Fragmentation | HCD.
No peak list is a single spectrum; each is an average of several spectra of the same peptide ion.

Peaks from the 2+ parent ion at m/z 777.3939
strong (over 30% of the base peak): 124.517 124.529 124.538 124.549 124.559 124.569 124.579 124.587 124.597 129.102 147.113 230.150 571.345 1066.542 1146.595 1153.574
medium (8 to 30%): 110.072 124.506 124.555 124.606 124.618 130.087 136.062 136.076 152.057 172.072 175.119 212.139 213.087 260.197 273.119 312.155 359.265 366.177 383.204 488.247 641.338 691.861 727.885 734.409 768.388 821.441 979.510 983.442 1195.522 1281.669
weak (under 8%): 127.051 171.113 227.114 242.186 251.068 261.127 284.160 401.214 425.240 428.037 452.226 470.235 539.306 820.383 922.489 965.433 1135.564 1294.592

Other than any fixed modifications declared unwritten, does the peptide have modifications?
No, none.

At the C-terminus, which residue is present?
Lysine, i.e. K.

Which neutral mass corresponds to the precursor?
With 1.00728 as the proton mass, (m/z − 1.00728) × 2 = 1552.773 Da.

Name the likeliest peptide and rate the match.
GNTKSSGTSYPDVLK (99%)

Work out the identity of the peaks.
y1 at 147.11, y2 at 260.20, y3 at 359.27, y5 at 571.35, y6 at 734.41, y7 at 821.44, y8 at 922.49, y9 at 979.51, y10 at 1066.54, y11 at 1153.57, y12 at 1281.67, y12^2 at 641.34, y13^2 at 691.86, b2 at 172.07, b3 at 273.12, b4 at 401.21, b5 at 488.25, b9 at 820.38, b10 at 983.44, b12 at 1195.52, b13 at 1294.59, y1-H2O at 129.10, y1-NH3 at 130.09, y2-H2O at 242.19, y11-H2O at 1135.56, b4-H2O at 383.20, b5-H2O at 470.24, b10-H2O at 965.43, p-H2O^2 at 768.39, int. PDV at 312.16, int. PDVL at 425.24, Y immonium at 136.08